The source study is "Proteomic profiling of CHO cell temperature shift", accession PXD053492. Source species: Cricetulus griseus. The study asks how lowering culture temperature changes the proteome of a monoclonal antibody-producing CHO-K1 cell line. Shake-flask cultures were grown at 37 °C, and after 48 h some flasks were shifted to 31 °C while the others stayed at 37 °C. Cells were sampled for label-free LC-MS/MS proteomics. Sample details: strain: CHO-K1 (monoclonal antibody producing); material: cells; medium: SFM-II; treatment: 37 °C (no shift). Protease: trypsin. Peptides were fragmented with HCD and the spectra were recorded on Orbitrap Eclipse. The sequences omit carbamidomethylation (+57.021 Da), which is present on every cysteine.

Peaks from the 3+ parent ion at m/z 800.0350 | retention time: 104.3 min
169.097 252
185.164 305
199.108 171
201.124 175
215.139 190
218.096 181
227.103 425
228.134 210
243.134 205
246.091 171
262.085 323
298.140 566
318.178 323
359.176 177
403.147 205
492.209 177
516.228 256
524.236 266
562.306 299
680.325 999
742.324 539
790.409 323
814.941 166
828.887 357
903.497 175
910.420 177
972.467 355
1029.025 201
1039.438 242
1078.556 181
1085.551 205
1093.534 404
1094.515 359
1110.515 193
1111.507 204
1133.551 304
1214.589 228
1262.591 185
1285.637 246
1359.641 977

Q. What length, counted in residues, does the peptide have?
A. 22 residues long.

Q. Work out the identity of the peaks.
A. 318.178 y3, 562.306 y5, 790.409 y7, 903.497 y8, 1133.551 y10, 1262.591 y11, 1359.641 y12, 680.325 y12^2, 828.887 y15^2, 243.134 b2, 516.228 b5, 742.324 b7, 910.420 b9, 215.139 a2, 169.097 int. AP, 199.108 int. PE-CO, 227.103 int. PE, 298.140 int. APE, 403.147 int. ESDA, 524.236 int. PEPAE

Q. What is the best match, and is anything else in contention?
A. IESDAPEPAEPEDDLDIMLGNK
Certainty: high

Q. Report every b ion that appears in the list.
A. b2, b5, b7 and b9.

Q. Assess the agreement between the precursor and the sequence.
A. A theoretical m/z of 800.0371 puts the error at -2.6 ppm.

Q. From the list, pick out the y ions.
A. y3, y5, y7, y8, y10, y11, y12 and y15.

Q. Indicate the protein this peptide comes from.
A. Eukaryotic translation initiation factor 2 subunit 2 (Eif2s2, A0A8C2QCM5), residues 105 to 126.